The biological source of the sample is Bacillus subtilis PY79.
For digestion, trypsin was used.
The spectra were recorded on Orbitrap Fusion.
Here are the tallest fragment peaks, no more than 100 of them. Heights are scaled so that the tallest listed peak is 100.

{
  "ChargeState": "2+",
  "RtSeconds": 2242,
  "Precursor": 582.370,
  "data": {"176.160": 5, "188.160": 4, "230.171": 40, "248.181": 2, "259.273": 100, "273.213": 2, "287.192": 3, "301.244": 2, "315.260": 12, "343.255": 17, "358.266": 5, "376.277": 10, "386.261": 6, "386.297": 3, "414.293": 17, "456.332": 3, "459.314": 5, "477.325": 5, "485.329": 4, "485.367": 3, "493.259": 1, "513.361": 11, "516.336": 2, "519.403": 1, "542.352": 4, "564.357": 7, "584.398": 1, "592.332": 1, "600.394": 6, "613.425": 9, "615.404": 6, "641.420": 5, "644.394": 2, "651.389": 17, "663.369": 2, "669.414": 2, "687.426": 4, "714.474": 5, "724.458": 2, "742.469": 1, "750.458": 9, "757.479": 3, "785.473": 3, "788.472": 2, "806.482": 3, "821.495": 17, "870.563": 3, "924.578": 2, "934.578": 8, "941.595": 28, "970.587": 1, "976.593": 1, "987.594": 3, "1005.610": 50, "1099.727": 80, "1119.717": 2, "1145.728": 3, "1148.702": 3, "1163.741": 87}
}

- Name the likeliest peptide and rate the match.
  [TMT6plex]-LAVSSTK[TMT6plex]
Conf.: 90%

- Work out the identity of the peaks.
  {"376.277": "y(1) +K[TMT6plex]", "477.325": "y(2) +T", "564.357": "y(3) +S", "651.389": "y(4) +S", "750.458": "y(5) +V", "821.495": "y(6) +A", "343.255": "b(1) +[TMT6plex]-L", "414.293": "b(2) +A", "513.361": "b(3) +V", "600.394": "b(4) +S", "687.426": "b(5) +S", "788.472": "b(6) +T", "358.266": "y(1)-H2O", "459.314": "y(2)-H2O", "669.414": "b(5)-H2O", "315.260": "a(1)", "386.297": "a(2)", "485.367": "a(3)", "1163.741": "precursor", "230.171": "cleaved tag"}

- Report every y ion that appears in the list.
  y1, y2, y3, y4, y5 and y6.

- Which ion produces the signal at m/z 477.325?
  At m/z 477.325: y(2), corresponding to the last 2 residues (TK), charge 1+.

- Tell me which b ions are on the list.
  b1, b2, b3, b4, b5 and b6.